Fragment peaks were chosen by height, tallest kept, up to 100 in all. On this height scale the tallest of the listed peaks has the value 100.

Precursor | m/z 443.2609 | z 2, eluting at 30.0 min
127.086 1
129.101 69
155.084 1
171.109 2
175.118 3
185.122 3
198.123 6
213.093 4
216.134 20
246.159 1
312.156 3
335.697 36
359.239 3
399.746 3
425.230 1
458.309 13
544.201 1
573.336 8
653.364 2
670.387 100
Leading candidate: SKPDVIAR [firm]
Monoisotopic mass: 884.5080 Da
Mass error: -0.8 ppm
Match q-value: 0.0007
Source protein: Mesencephalic astrocyte-derived neurotrophic factor homolog (HPBE_LOCUS9231, A0A183FNV3)
Taxon: Heligmosomoides polygyrus
Residues whose order the peaks leave open: none
Matched peaks:
  175.12 y1
  246.16 y2
  359.24 y3
  458.31 y4
  573.34 y5
  670.39 y6
  335.70 y6 2+
  399.75 y7 2+
  216.13 b2
  653.36 y6-NH3
  198.12 b2-H2O
  312.16 internal PDV

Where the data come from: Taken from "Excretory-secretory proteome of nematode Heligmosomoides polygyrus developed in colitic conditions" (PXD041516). The sample comes from Heligmosomoides polygyrus bakeri. Sample conditions: material: excretory-secretory products; time: L4 stage (6 days post infection). Cleavage enzyme: trypsin. For these measurements the instrument was LTQ Orbitrap Elite.